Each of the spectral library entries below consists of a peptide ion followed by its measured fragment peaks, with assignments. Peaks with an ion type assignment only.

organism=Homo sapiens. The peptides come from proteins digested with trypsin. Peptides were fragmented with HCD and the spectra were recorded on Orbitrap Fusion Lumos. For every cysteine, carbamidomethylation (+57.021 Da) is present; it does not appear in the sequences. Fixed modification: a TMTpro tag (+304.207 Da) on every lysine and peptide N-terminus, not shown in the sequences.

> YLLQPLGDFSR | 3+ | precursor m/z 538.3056
120.081 / 4.7 [imm(F)], 158.092 / 1.8 [y1-NH3],
175.119 / 7.6 [y1], 183.149 / 12.8 [internal PL-CO],
211.144 / 1.7 [internal PL], 235.108 / 1.4 [internal FS],
242.150 / 2.7 [internal LQ], 245.124 / 2.5 [y2-NH3],
262.151 / 2.1 [y2], 268.165 / 1.1 [internal PLG],
286.139 / 2.3 [internal LGD], 305.214 / 2.4 [tag ion],
320.124 / 1.0 [internal GDF], 383.192 / 4.7 [internal PLGD],
392.193 / 2.0 [y3-NH3], 396.206 / 7.4 [y7++],
409.219 / 25.3 [y3], 440.283 / 6.6 [a1],
451.230 / 3.7 [y8-H2O++], 468.278 / 49.9 [b1],
524.246 / 3.0 [y4], 530.261 / 1.1 [internal PLGDF],
553.367 / 7.5 [a2], 564.240 / 1.5 [y5-NH3],
581.267 / 33.0 [y5], 581.362 / 100.0 [b2],
666.450 / 6.0 [a3], 677.325 / 1.3 [y6-NH3],
694.351 / 18.9 [y6], 694.445 / 39.0 [b3],
773.392 / 5.1 [y7-H2O], 774.378 / 4.6 [y7-NH3],
791.403 / 86.9 [y7], 794.509 / 1.9 [a4],
822.504 / 12.0 [b4], 901.451 / 1.0 [y8-H2O],
902.435 / 11.1 [y8-NH3], 919.460 / 2.6 [y8]
Certainty: firm

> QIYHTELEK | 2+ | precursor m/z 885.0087
110.071 / 6.4 [imm(H)], 305.214 / 20.3 [tag ion],
405.279 / 14.3 [a1], 433.273 / 100.0 [b1],
451.320 / 37.1 [y1], 518.364 / 11.0 [a2],
546.357 / 60.2 [b2], 580.363 / 26.2 [y2],
681.425 / 9.5 [a3], 693.446 / 22.8 [y3],
709.421 / 46.2 [b3], 818.482 / 14.7 [a4],
822.489 / 19.6 [y4], 846.480 / 35.9 [b4],
923.536 / 33.7 [y5], 947.530 / 17.0 [b5],
948.529 / 18.3 [b5 isotope], 1060.595 / 33.1 [y6],
1076.571 / 18.8 [b6], 1189.654 / 11.8 [b7],
1223.660 / 18.8 [y7], 1318.701 / 12.0 [b8]
Certainty: firm

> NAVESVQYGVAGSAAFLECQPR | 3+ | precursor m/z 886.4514
120.081 / 14.1 [imm(F)], 136.076 / 55.5 [imm(Y)],
175.119 / 11.5 [y1], 228.134 / 8.6 [internal GVA],
255.145 / 6.5 [y2-NH3], 272.171 / 33.3 [y2],
305.214 / 21.1 [tag ion], 315.166 / 8.2 [internal SVQ],
349.150 / 21.4 [internal QYG], 400.229 / 10.6 [y3],
419.257 / 7.9 [b1], 490.295 / 43.4 [b2],
560.261 / 31.8 [y4], 589.363 / 61.1 [b3],
689.303 / 26.6 [y5], 718.406 / 49.0 [b4],
787.427 / 60.5 [b5-H2O], 802.388 / 26.7 [y6],
805.438 / 47.0 [b5], 876.513 / 9.8 [a6],
904.506 / 67.0 [b6], 949.456 / 33.4 [y7],
950.458 / 37.1 [y7 isotope], 1020.493 / 40.1 [y8],
1021.494 / 47.2 [y8 isotope], 1032.564 / 61.5 [b7],
1091.530 / 21.1 [y9], 1178.562 / 10.4 [y10],
1195.631 / 10.1 [b8], 1218.567 / 10.7 [y11-NH3],
1235.585 / 66.4 [y11], 1236.588 / 100.0 [y11 isotope],
1252.650 / 11.5 [b9], 1253.650 / 15.3 [b9 isotope],
1306.621 / 42.3 [y12], 1307.623 / 66.3 [y12 isotope],
1405.694 / 7.5 [y13], 1406.694 / 10.2 [y13 isotope],
1462.706 / 10.8 [y14]
Certainty: firm